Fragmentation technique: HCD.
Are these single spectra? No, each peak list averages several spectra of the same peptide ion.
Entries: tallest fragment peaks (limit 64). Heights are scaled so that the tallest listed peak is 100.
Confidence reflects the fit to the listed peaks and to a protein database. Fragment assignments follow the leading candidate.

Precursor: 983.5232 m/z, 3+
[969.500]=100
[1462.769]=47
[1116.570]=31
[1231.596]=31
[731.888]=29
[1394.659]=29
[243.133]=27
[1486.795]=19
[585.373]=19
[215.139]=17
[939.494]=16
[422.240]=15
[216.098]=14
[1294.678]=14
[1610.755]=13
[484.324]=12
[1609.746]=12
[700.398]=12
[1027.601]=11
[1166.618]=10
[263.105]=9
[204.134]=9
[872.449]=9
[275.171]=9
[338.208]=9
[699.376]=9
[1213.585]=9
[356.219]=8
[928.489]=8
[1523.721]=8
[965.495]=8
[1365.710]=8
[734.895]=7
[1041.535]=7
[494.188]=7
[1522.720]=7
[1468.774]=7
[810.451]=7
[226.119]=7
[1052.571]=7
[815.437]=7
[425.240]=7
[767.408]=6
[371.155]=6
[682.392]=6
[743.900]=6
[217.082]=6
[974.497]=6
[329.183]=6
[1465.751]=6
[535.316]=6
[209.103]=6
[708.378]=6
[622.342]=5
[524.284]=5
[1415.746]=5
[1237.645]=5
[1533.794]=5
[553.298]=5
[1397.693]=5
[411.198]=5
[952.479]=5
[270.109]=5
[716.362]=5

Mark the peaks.
m/z 204.134: y2
m/z 226.119: PAG internal
m/z 275.171: y3
m/z 411.198: PAGAN internal
m/z 422.240: y4
m/z 524.284: PAGANI internal
m/z 622.342: b11^2
m/z 682.392: y6
m/z 699.376: b13-18^2
m/z 708.378: b13^2
m/z 731.888: y14^2
m/z 734.895: b14-18^2
m/z 743.900: b14^2
m/z 767.408: y15^2
m/z 810.451: y7
m/z 815.437: b7
m/z 939.494: y8
m/z 952.479: y19-18^2
m/z 1027.601: b9
m/z 1052.571: y9
m/z 1166.618: y10
m/z 1237.645: y11
m/z 1294.678: y12
m/z 1365.710: y13
m/z 1415.746: b13
m/z 1462.769: y14
m/z 1468.774: b14-18
m/z 1486.795: b14
m/z 1533.794: y15

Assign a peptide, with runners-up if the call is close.
LKGDKLC[+57.0215]LVTDATAPAGANIEQFIFAGK
Conf.: almost certain
Alternative assignments: n/a

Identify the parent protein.
N-acetylglucosamine-6-phosphate deacetylase (nagA, P0AF18), residues 263 to 290.

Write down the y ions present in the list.
y2, y3, y4, y6, y7, y8, y9, y10, y11, y12, y13, y14 and y15.

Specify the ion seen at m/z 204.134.
That peak, m/z 204.134, is y2: the last 2 residues (GK), charge 1+.

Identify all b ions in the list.
b7, b9, b11, b13 and b14.